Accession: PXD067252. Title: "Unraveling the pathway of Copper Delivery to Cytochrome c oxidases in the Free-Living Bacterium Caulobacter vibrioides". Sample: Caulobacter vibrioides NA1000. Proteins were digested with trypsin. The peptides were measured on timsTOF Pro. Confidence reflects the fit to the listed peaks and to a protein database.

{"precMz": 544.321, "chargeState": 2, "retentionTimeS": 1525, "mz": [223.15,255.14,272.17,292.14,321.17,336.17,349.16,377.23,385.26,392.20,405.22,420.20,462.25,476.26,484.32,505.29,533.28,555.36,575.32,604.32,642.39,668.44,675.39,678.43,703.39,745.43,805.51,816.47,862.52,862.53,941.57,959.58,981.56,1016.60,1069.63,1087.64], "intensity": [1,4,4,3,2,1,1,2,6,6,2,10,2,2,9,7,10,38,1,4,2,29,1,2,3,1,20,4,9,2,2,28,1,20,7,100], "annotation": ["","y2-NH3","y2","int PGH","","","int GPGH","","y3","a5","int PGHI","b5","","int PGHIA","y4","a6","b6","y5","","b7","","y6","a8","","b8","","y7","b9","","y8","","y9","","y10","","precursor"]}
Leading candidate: AGPGHIAVIPR
Certainty: 99%
Modified residues: none; Molecular formula: C49H82N16O12; Explained intensity: 91%; Cleavages seen: 9 of 10; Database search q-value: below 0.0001; Taxon: Caulobacter vibrioides; Stretches of unproven order: P10-R11